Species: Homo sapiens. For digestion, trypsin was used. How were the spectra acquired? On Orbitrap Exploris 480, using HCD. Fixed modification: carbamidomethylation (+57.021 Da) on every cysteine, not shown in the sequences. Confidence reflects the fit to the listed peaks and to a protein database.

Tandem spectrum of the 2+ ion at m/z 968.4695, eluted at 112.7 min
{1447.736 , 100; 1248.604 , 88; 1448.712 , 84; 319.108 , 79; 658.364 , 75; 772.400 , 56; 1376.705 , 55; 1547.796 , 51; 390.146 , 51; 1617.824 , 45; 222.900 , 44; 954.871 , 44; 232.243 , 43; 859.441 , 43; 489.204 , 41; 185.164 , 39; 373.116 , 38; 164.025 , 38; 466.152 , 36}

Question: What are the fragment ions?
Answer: 658.364: y5+, 772.400: y6+, 859.441: y7+, 1248.604: y10+, 1376.705: y11+, 1447.736: y12+, 1617.824: y14+, 319.108: b3+, 390.146: b4+, 489.204: b5+, 373.116: b4-NH3+

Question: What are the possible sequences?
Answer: NGM(ox)AVAQFLESNPWVEK [very high, 99%]

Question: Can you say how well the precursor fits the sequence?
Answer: Taking 968.4671 as the calculated m/z, the error equals +2.5 ppm.

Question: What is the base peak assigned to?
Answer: The ion y12+ gives the peak at m/z 1447.736; it corresponds to the last 12 residues (AQFLESNPWVEK), charge 1+.